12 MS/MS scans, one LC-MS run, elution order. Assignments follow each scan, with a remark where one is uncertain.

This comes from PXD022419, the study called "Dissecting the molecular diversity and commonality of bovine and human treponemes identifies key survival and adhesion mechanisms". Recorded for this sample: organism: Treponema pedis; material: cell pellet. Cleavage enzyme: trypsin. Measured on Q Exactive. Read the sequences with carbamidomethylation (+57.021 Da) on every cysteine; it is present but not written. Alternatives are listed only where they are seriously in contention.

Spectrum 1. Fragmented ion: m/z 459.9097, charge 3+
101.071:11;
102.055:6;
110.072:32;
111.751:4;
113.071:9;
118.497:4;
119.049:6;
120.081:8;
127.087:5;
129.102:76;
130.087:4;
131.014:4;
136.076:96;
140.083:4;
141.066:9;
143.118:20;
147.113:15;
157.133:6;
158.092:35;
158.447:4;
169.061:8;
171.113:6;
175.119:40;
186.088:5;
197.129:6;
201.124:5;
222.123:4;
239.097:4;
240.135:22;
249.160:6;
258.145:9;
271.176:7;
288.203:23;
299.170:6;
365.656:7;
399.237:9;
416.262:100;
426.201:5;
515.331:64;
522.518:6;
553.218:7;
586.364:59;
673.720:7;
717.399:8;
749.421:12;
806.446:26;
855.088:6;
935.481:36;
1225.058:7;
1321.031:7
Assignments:
m/z 175.119: y1
m/z 288.203: y2
m/z 416.262: y3
m/z 515.331: y4
m/z 586.364: y5
m/z 749.421: y6
m/z 806.446: y7
m/z 935.481: y8
m/z 186.088: b2
m/z 271.176: y2-NH3
m/z 399.237: y3-NH3
m/z 169.061: b2-NH3
m/z 426.201: b4-NH3
m/z 158.092: a2
m/z 143.118: AV-CO internal
m/z 171.113: AV internal
m/z 240.135: EK-H2O internal
m/z 258.145: EK internal
m/z 299.170: AVQ internal
m/z 101.071: imm Q
m/z 102.055: imm E
m/z 136.076: imm Y
Peptide candidates:
1) NAEKEGYAVQIR | high
Error: +1.8 ppm
Order not fixed by the main ion series: N1-A2, E3-K4

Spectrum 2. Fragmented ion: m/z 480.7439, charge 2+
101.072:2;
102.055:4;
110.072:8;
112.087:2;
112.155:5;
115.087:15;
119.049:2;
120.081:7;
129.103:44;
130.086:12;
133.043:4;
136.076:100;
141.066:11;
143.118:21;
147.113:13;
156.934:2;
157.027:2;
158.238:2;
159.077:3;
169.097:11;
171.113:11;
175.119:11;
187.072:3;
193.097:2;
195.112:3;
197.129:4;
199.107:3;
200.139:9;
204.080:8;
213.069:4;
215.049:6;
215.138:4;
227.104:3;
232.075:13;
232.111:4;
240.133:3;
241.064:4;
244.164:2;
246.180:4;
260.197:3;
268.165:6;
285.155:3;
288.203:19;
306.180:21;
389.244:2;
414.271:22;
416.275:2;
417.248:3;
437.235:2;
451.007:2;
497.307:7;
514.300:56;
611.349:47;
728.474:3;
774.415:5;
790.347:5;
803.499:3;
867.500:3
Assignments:
m/z 175.119: y1
m/z 288.203: y2
m/z 417.248: y3
m/z 514.300: y4
m/z 611.349: y5
m/z 306.180: y5++
m/z 774.415: y6
m/z 187.072: b2
m/z 159.077: a2
m/z 195.112: PP internal
m/z 199.107: PE-CO internal
m/z 227.104: PE internal
m/z 102.055: imm E
m/z 112.087: imm R-NH3
m/z 136.076: imm Y
Peptide candidates:
1) ADYPPEIR | high
Error: +2.1 ppm
Order not fixed by the main ion series: A1-D2

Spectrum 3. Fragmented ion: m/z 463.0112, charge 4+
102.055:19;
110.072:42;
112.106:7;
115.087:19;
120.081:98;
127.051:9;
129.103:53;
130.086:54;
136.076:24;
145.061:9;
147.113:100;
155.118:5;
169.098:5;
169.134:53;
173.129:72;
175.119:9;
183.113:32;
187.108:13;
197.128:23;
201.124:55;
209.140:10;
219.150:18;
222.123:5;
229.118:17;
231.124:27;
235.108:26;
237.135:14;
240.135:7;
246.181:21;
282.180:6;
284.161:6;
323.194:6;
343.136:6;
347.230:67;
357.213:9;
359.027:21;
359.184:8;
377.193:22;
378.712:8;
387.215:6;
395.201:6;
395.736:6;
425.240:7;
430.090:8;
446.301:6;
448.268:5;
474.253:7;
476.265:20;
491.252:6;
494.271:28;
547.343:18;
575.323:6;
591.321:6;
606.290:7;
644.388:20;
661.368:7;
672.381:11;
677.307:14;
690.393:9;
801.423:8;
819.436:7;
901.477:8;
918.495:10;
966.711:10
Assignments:
m/z 147.113: y1
m/z 246.181: y2
m/z 347.230: y3
m/z 446.301: y4
m/z 547.343: y5
m/z 395.201: b3
m/z 494.271: b4
m/z 591.321: b5
m/z 690.393: b6
m/z 918.495: b8
m/z 129.103: y1-H2O
m/z 130.086: y1-NH3
m/z 240.135: b2-H2O
m/z 377.193: b3-H2O
m/z 476.265: b4-H2O
m/z 672.381: b6-H2O
m/z 901.477: b8-NH3
m/z 102.055: a1
m/z 425.240: PVVE internal
m/z 110.072: imm H
Peptide candidates:
1) EKHVPVVEVNGNTVTVK | high
Error: +2.8 ppm
Order not fixed by the main ion series: E1-H3, V7-E8, V9-N12

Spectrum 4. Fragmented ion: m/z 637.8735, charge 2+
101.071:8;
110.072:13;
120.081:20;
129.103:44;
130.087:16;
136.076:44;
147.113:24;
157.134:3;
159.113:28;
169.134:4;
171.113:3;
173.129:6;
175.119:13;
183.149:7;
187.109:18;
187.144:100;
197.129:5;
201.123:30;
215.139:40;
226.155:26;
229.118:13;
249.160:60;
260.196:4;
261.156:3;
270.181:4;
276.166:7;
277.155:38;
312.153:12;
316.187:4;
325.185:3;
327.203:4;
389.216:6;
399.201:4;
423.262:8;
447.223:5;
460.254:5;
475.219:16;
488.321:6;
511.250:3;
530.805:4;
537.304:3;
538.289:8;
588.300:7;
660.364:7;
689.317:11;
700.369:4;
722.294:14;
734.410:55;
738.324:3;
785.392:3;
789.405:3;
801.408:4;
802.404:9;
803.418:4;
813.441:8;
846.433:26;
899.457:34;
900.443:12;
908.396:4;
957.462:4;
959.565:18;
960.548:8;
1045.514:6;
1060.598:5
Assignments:
m/z 147.113: y1
m/z 260.196: y2
m/z 423.262: y3
m/z 538.289: y4
m/z 734.410: y6
m/z 959.565: y8
m/z 1060.598: y9
m/z 530.805: y9++
m/z 215.139: b2
m/z 316.187: b3
m/z 129.103: y1-H2O
m/z 130.087: y1-NH3
m/z 197.129: b2-H2O
m/z 187.144: a2
m/z 312.153: PVD internal
m/z 327.203: TPK internal
m/z 475.219: PVDY internal
m/z 537.304: PKPVD internal
m/z 588.300: PVDYI internal
m/z 700.369: PKPVDY internal
m/z 136.076: imm Y
Peptide candidates:
1) TITPKPVDYIK | high
Error: +3.3 ppm
Order not fixed by the main ion series: T1-I2, P4-K5, P6-V7
Probably co-isolated: IYVPLNDAQGGK, charge 2, m/z 637.84; its peaks: y3 261.156, b2 277.155, y4 389.216, y5 460.254, y7 689.317, y8 802.404, y9 899.457

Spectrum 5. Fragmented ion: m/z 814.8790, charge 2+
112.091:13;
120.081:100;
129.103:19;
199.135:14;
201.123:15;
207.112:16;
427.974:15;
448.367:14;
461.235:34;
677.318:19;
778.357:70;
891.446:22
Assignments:
m/z 461.235: y4
m/z 778.357: y7
m/z 891.446: y8
m/z 201.123: b2
m/z 129.103: y1-H2O
m/z 120.081: imm F
Peptide candidates:
1) ISFNM(+15.99)ELTSEGQEK | fairly high
Error: +2.1 ppm
Order not fixed by the main ion series: I1-S2, F3-E6, T8-E10, G11-K14

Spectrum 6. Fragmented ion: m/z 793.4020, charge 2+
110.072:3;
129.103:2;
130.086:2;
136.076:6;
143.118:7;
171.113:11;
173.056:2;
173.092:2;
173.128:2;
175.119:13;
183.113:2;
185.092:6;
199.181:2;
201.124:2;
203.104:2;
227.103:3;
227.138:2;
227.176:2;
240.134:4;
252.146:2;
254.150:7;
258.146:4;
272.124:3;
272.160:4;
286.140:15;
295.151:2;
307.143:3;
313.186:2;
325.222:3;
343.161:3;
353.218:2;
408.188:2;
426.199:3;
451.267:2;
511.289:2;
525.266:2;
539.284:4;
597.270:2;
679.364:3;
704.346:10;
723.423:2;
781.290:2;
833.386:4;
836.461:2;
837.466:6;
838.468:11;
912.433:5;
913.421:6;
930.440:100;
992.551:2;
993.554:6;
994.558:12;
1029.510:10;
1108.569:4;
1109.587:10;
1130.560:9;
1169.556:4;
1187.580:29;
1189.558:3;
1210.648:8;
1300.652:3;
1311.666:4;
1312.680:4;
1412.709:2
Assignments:
m/z 175.119: y1
m/z 704.346: y6
m/z 833.386: y7
m/z 930.440: y8
m/z 1029.510: y9
m/z 1130.560: y10
m/z 1187.580: y11
m/z 1300.652: y12
m/z 173.056: b2
m/z 286.140: b3
m/z 295.151: y2-NH3
m/z 408.188: y7-H2O++
m/z 912.433: y8-H2O
m/z 913.421: y8-NH3
m/z 1169.556: y11-H2O
m/z 539.284: b6-H2O
m/z 258.146: a3
m/z 143.118: LG-CO internal
m/z 171.113: LG internal
m/z 173.128: TV-CO internal
m/z 183.113: TV-H2O internal
m/z 199.181: IL-CO internal
m/z 201.124: TV internal
m/z 227.103: PE internal
m/z 227.176: IL internal
m/z 254.150: LGT-H2O internal
m/z 272.160: LGT internal
m/z 110.072: imm H
Peptide candidates:
1) GDILGTVPEGSFTHR | high
Error: -0.1 ppm
Order not fixed by the main ion series: G1-D2, G10-H14

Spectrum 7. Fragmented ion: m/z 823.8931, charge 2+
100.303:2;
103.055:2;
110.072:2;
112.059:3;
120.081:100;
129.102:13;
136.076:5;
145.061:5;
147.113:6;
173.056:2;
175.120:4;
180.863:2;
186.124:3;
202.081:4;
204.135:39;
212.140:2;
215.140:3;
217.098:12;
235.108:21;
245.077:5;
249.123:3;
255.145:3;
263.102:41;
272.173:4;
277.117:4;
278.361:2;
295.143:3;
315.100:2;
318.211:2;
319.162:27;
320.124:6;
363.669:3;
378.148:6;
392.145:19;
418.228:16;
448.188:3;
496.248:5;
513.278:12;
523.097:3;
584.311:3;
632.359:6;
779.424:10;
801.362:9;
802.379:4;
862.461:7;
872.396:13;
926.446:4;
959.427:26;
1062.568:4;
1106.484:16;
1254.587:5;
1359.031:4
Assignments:
m/z 147.113: y1
m/z 204.135: y2
m/z 319.162: y3
m/z 418.228: y4
m/z 632.359: y6
m/z 779.424: y7
m/z 513.278: y9++
m/z 263.102: b2
m/z 320.124: b3
m/z 129.102: y1-H2O
m/z 186.124: y2-H2O
m/z 862.461: y8-CH4SO
m/z 235.108: a2
m/z 145.061: GS internal
m/z 173.056: DG internal
m/z 202.081: SN internal
m/z 215.140: TI internal
m/z 249.123: FT internal
m/z 120.081: imm F
Peptide candidates:
1) FDGSNTVM(+15.99)FTIVDGK | high
Error: +3.6 ppm
Order not fixed by the main ion series: F1-D2, S4-T6, V7-M8, T10-I11

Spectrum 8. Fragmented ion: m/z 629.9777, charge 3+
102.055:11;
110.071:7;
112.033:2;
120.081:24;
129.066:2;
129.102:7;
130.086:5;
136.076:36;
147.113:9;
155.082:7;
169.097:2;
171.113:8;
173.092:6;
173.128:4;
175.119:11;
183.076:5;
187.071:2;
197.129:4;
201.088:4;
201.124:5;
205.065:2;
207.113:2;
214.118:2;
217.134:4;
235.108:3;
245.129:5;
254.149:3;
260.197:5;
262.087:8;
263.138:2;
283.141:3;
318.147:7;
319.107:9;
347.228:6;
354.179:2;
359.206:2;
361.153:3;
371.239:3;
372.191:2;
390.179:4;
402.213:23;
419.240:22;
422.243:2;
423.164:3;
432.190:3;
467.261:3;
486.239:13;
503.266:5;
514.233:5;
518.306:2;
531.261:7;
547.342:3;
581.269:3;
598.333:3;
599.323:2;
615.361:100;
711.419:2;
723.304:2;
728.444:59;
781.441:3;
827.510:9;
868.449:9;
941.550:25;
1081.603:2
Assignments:
m/z 147.113: y1
m/z 260.197: y2
m/z 868.449: y8
m/z 129.102: y1-H2O
m/z 130.086: y1-NH3
m/z 102.055: a1
m/z 136.076: imm Y
Peptide candidates:
1) EQNSLGEYVGGPAYYLK | low
Probably co-isolated: LGM(+15.99)NVIPVPFR, charge 2, m/z 629.85; its peaks: b2 171.113, y1 175.119, b3 318.147, y3 419.240, b4 432.190, y4 518.306, b5 531.261, y5 615.361, y6 728.444, y7 827.510

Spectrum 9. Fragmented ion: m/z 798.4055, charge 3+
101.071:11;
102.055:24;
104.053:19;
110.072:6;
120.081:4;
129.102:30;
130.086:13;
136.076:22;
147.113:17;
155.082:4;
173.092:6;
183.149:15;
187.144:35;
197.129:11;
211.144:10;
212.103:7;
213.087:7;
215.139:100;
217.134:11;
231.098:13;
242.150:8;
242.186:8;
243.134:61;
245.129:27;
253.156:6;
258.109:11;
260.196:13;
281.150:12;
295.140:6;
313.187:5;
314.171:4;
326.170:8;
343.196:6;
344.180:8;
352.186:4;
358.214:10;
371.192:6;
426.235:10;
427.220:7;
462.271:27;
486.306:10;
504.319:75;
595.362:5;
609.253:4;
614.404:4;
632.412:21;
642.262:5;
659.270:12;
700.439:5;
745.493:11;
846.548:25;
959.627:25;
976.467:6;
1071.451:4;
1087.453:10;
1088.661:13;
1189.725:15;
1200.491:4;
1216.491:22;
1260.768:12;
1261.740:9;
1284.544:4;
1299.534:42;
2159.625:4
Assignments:
m/z 147.113: y1
m/z 462.271: y4
m/z 976.467: y8
m/z 215.139: b2
m/z 343.196: b3
m/z 129.102: y1-H2O
m/z 130.086: y1-NH3
m/z 197.129: b2-H2O
m/z 326.170: b3-NH3
m/z 187.144: a2
m/z 344.180: LET internal
m/z 101.071: imm Q
m/z 102.055: imm E
m/z 120.081: imm F
m/z 136.076: imm Y
Peptide candidates:
1) TIQYVNQLNLETSYTYPFAK | fairly high
Error: -0.2 ppm
Order not fixed by the main ion series: T1-I2, Y4-T12, S13-Y16, P17-A19
Probably co-isolated: LEAGM(+15.99)PLYGHEMNEETLATELTLKPFIK, charge 4, m/z 798.66; its peaks: b2 243.134, y2 260.196, b3 314.171, b4 371.192, y4 504.319, y5 632.412, y6 745.493, y7 846.548, y8 959.627, y10 1189.725

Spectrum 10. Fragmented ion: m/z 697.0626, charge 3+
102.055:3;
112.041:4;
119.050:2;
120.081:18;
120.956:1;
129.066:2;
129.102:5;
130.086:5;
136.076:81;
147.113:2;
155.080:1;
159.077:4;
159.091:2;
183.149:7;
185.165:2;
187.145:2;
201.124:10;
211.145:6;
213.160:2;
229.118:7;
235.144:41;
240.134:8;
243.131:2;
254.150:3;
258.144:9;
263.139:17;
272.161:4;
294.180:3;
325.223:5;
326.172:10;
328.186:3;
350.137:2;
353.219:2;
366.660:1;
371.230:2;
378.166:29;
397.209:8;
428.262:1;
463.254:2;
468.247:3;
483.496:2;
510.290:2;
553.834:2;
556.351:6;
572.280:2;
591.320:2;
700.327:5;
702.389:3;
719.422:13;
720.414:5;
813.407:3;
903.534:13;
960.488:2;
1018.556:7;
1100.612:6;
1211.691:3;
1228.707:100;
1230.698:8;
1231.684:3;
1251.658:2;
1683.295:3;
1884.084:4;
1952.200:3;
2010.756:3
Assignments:
m/z 147.113: y1
m/z 556.351: y5
m/z 719.422: y6
m/z 903.534: y8
m/z 1018.556: y9
m/z 1228.707: y11
m/z 263.139: b2
m/z 378.166: b3
m/z 129.102: y1-H2O
m/z 130.086: y1-NH3
m/z 702.389: y6-NH3
m/z 1211.691: y11-NH3
m/z 235.144: a2
m/z 155.080: GP internal
m/z 159.077: GT internal
m/z 183.149: IP-CO internal
m/z 185.165: IV-CO internal
m/z 201.124: DI-CO internal
m/z 211.145: IP internal
m/z 213.160: IV internal
m/z 229.118: DI internal
m/z 240.134: VGT-H2O internal
m/z 254.150: GPV internal
m/z 258.144: VGT internal
m/z 272.161: GTI internal
m/z 326.172: PLD internal
m/z 328.186: VDI internal
m/z 371.230: IVGT internal
m/z 397.209: PLDA internal
m/z 510.290: PLDAI internal
m/z 136.076: imm Y
Peptide candidates:
1) YVDIVGTIPLDAIYGPVRK | fairly high
Error: +1.9 ppm
Order not fixed by the main ion series: Y1-V2, I4-I8, P9-L10, A12-I13, G15-R18

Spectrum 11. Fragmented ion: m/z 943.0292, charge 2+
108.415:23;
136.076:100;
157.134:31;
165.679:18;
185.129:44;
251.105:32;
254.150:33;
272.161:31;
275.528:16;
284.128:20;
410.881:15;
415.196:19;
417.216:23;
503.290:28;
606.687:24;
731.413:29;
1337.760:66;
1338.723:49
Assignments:
m/z 503.290: y4
m/z 731.413: y6
m/z 1337.760: y12
m/z 185.129: b2
m/z 272.161: b3
m/z 254.150: b3-H2O
m/z 417.216: b4-H2O
m/z 157.134: a2
m/z 251.105: SY internal
m/z 415.196: LDW internal
m/z 136.076: imm Y
Peptide candidates:
1) ALSYLPGEPLILDWLGK | fairly high
Error: +2.2 ppm
Order not fixed by the main ion series: A1-L2, Y4-L5, P6-I11, L12-D13, W14-K17

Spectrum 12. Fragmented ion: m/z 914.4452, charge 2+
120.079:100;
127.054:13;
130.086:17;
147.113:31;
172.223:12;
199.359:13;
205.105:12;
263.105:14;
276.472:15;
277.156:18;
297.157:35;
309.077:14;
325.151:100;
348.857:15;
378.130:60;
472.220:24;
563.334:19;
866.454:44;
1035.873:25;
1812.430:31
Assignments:
m/z 147.113: y1
m/z 866.454: y8
m/z 325.151: b3
m/z 472.220: b4
m/z 130.086: y1-NH3
m/z 297.157: a3
m/z 263.105: FD internal
m/z 277.156: YL internal
m/z 378.130: FDD internal
m/z 120.079: imm F
Peptide candidates:
1) (-17.03)-QNVFDDFISGGEYLIK | fairly high
Error: +1.7 ppm
Order not fixed by the main ion series: Q1-V3, D5-I8, S9-I15